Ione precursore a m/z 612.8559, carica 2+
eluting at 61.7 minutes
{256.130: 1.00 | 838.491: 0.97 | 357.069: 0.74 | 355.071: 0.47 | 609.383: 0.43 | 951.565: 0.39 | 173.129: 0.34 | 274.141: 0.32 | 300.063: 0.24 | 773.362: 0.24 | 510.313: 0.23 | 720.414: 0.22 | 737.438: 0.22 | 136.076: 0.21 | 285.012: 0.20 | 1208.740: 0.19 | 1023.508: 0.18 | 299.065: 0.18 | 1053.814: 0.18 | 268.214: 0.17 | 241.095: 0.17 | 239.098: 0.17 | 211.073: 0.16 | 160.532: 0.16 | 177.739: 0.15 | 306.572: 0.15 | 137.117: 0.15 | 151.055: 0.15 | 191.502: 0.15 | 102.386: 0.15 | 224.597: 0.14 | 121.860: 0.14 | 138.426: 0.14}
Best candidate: SSVLTQVNQLK[+8.0142]
Certainty: very high, 99%
Alternatives: none close
PTMs: a heavy SILAC label on K11
Formula: C46[13C]6H93N13[15N]2O18
Precursor mass error: +0.6 ppm
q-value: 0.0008
What each peak is: 137.117: y1-H2O+ | 256.130: b3-H2O+ | 268.214: y2+ | 274.141: b3+ | 510.313: y4+ | 609.383: y5+ | 720.414: y6-NH3+ | 737.438: y6+ | 838.491: y7+ | 951.565: y8+

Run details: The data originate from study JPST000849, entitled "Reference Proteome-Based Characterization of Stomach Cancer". The sample was obtained from Homo sapiens. Sample details: strain: MKN-74; material: cells; health: stomach cancer; fraction: fraction 7. Protease used: trypsin. Setup: Q Exactive, HCD.